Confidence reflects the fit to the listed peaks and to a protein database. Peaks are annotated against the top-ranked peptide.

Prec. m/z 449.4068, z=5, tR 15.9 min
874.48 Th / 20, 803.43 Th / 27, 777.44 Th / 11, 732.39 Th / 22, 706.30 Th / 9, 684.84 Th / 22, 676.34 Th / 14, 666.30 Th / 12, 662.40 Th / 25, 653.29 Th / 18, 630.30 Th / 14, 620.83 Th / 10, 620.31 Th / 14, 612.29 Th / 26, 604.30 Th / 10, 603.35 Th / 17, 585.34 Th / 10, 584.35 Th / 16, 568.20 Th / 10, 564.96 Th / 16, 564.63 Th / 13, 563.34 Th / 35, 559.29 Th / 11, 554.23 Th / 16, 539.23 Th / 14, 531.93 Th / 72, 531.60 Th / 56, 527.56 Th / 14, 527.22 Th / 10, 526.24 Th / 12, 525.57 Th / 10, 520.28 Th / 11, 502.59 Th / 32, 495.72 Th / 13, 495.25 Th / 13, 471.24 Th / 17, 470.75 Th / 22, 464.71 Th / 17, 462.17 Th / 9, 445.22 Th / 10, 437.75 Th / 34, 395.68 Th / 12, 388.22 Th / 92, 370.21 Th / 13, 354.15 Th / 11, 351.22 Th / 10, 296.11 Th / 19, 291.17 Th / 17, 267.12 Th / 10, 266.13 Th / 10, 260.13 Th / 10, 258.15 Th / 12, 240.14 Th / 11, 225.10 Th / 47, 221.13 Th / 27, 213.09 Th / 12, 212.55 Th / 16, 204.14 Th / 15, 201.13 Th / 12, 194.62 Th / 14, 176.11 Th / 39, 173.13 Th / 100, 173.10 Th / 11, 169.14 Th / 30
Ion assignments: 204.14: y2, 291.17: y3, 388.22: y4, 194.62: y4++, 584.35: y6, 471.24: y14+++, 612.29: y17+++, 370.21: y4-H2O, 221.13: a2
ID: FTC(cam)YMEHSGNHGTHPVPSGK
Assignment confidence: 0.90
Elemental formula: C96H139N29O30S2
Precursor error: +13.0 ppm
Bond coverage: 6 of 19
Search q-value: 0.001
Protein match: MHC class I polypeptide-related sequence B (MICB, Q29980)
Neutral mass: 2241.998 Da

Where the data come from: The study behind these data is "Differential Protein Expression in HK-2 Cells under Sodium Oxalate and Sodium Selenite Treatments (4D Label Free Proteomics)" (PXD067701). Taxonomy: Homo sapiens. Recorded for this sample: strain: HK-2; material: cells. Enzymatic digestion was performed using trypsin. Tandem mass spectra were obtained on Q Exactive by means of HCD fragmentation.